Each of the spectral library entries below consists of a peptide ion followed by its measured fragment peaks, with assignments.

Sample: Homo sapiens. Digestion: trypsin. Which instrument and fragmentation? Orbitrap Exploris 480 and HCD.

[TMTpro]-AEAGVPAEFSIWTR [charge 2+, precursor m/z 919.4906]
120.080,10.8% immonium F
138.055,5.5%
159.091,11.9% immonium W
169.097,5.3%
175.118,37.0% y1
230.169,27.3%
232.176,4.5%
233.180,10.5%
259.139,6.0% y2-NH3
276.166,6.0% y2
298.139,18.4% internal PAE
305.214,20.1% tag ion
323.224,6.0%
348.256,17.2% a1
376.251,36.8% b1
418.297,5.4%
445.215,7.6% y3-NH3
451.318,7.2%
462.245,7.8% y3
477.297,6.0% a2
505.293,32.9% b2
514.228,8.3%
532.239,6.0% internal PAEFS
575.328,5.8% y4
576.330,22.0% b3
627.313,6.7%
633.351,50.1% b4
662.360,6.5% y5
704.424,28.0% a5
732.419,86.8% b5
809.428,27.9% y6
910.986,12.9%
1029.552,8.4% b8
1089.538,6.4% y9-NH3
1090.537,7.2% y9-NH3 iso1
1106.560,55.0% y9
1107.563,84.6%
1206.631,9.9%
1246.641,4.2%
1262.649,13.0% y11
1263.653,36.0% b10
1333.687,19.5% y12
1334.690,48.6%
1445.715,4.3%
1462.729,9.8% y13
1463.732,36.5%
1534.770,15.4%
1606.803,6.2%
1609.813,20.2%
1660.818,11.3%
1663.822,7.8%
1664.832,8.8%
1665.833,11.6%
1666.835,14.7%
1676.839,7.0%
1677.839,55.5%
1678.839,80.6%
1680.849,35.6%
1681.850,58.4%
1682.853,78.6%
1683.856,100.0%
1707.840,4.2%
1710.850,4.3%
1712.853,5.4%
Assignment confidence: 99%

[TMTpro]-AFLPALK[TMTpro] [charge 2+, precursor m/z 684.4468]
110.071,7.7%
113.071,3.0%
120.080,15.9% immonium F
136.075,6.1%
141.065,3.4%
159.091,26.1%
169.097,3.0% internal PA
171.112,4.3%
175.086,17.0%
175.118,6.0%
177.069,5.7%
179.169,3.2%
205.064,4.1%
213.086,3.2%
230.170,18.4%
232.176,6.4%
233.180,11.4%
246.123,3.7%
259.074,3.2%
298.176,4.2%
305.214,25.0% tag ion
323.224,11.8%
348.256,8.9% a1
367.197,3.6%
376.251,38.9% b1
388.287,9.4%
418.298,7.6%
424.218,4.5%
440.282,6.3%
451.319,74.1% y1
495.325,8.5% a2
503.330,3.0%
523.319,64.6% b2
546.356,4.9%
552.367,4.7%
562.350,3.1%
564.403,20.4% y2
572.355,4.9%
576.373,3.4%
603.377,18.2%
608.406,16.0% a3
635.440,5.4% y3
636.403,52.5% b3
688.465,4.3%
716.459,8.9%
723.429,6.1%
724.433,6.3%
732.437,3.1%
732.492,100.0% y4
752.425,3.7%
780.354,3.8%
804.492,15.3% b5
843.439,4.6%
845.575,12.1% y5
865.444,3.2%
891.967,3.7%
917.577,8.8% b6
992.643,8.5% y6
1023.483,3.9%
1063.683,3.6%
1206.754,9.1%
1207.654,3.4%
1207.753,22.8%
1211.771,16.1%
Assignment confidence: 98%

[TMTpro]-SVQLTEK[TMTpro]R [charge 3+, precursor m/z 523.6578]
147.076,56.1%
169.133,45.6%
175.118,25.9% y1
197.128,18.1%
230.170,12.9%
233.180,6.6%
246.144,8.3%
258.658,6.4%
259.160,6.4%
283.139,10.0%
294.176,8.1%
294.678,9.2%
295.179,9.8%
304.213,12.8% y2++
305.214,13.0% tag ion
323.224,5.8%
343.197,13.8%
392.246,10.7% b1
400.727,4.9%
419.256,82.8% y4++
491.314,14.3% b2
559.351,5.0%
560.354,5.1%
587.346,22.0%
588.349,31.5%
607.419,5.4% y2
619.372,19.2% b3
657.370,5.1%
670.401,6.2%
673.394,5.2%
674.397,11.4%
695.903,6.2%
696.403,7.2%
697.909,6.5%
701.388,39.3%
702.392,83.2%
703.394,100.0%
704.416,38.6%
704.914,62.3%
706.420,49.8%
707.424,58.5%
719.438,5.6% y3-NH3
732.457,6.7% b4
820.484,5.9% y4-NH3
837.508,5.0% y4
962.544,7.7% b6
1078.653,5.3% y6
1229.662,5.7%
1230.662,5.9%
1237.683,5.4%
1241.699,5.8%
1246.687,31.1%
1248.684,37.0%
1250.689,19.5%
1252.707,10.4%
1254.708,32.7%
1256.712,23.6%
1258.724,35.9%
1260.723,24.8%
1276.680,8.6%
1279.685,5.3%
1282.704,8.8%
1284.709,5.9%
1286.716,8.6%
Assignment confidence: 99%

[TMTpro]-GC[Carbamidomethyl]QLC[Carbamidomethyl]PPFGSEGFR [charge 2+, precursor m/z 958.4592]
110.071,29.1%
115.086,10.9%
116.070,12.0%
120.080,37.8% immonium F
136.076,32.3%
138.055,100.0%
138.059,12.5%
143.081,14.4%
155.081,17.6%
168.065,32.6%
171.076,20.1%
175.119,62.5% y1
186.076,14.5%
204.086,36.7%
226.118,10.1%
230.170,51.7%
232.176,11.9%
233.180,19.2%
235.107,10.6%
274.091,12.4%
305.214,35.1% tag ion
323.224,47.3%
362.235,44.3% b1
379.208,44.4% y3
388.287,10.2%
451.319,40.6%
461.303,12.2%
494.270,13.3% a2
522.265,18.9% b2
622.328,18.8% a3
650.324,58.3% b3
652.301,13.6% y6
735.414,17.2% a4
763.408,38.3% b4
819.367,10.8%
832.425,13.2%
836.391,13.8%
837.382,13.0%
887.491,11.2%
895.443,35.9% a5
896.437,36.9%
897.426,12.3%
923.438,64.9% b5
933.444,16.9%
934.451,18.7%
976.450,38.9% y9-NH3
993.474,84.5% y9
994.479,95.9% y9 iso1
1153.508,22.8% y10
1154.512,43.1%
1162.619,14.2%
1266.591,14.4% y11
1267.593,27.9%
1555.685,11.5%
1612.697,10.5%
1687.751,17.3%
1738.755,10.8%
1744.767,17.1%
1754.775,10.5%
1755.779,42.9%
1756.776,69.4%
1759.783,54.1%
1760.784,78.8%
1762.790,98.8%
Assignment confidence: 99%

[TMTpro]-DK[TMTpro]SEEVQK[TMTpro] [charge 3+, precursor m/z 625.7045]
110.071,5.3%
175.119,7.1%
230.170,51.4%
232.176,7.4%
233.180,14.1%
305.214,27.0% tag ion
323.225,13.5%
388.287,12.6%
420.241,22.5% b1
451.319,30.4% y1
465.244,7.0%
534.811,10.4% b4++
562.351,7.5% y2-NH3
579.377,23.6% y2
585.335,8.6%
593.305,7.1%
599.333,20.8% b5++
619.699,5.4% precursor-H2O+++
648.867,13.4% b6++
678.446,22.1% y3
712.897,13.9% b7++
721.904,6.3%
728.436,17.9% y7++
785.948,12.5%
807.487,12.9% y4
814.461,6.3%
821.969,6.0%
823.471,18.2%
849.476,5.5%
851.485,11.1%
857.485,37.5%
857.984,72.5%
859.490,76.7%
860.493,100.0%
936.529,5.5% y5
1023.564,12.9% y6
1037.524,5.7%
1040.535,8.7%
1042.542,6.3%
1139.603,6.7%
1141.610,10.0%
1197.662,11.8% b5
1267.661,5.8%
1269.672,5.8%
1296.728,9.5% b6
1300.748,9.5%
1415.776,5.3%
1424.784,6.4% b7
1488.811,6.3%
1490.821,9.0%
1537.804,5.3%
1542.826,6.0%
1543.829,6.3%
1546.849,5.5%
1547.838,7.6%
1552.825,17.2%
1554.827,33.9%
1556.830,14.1%
1558.846,9.2%
1560.849,37.6%
1562.853,31.1%
1564.864,48.4%
1566.862,28.0%
1592.859,5.4%
Assignment confidence: 99%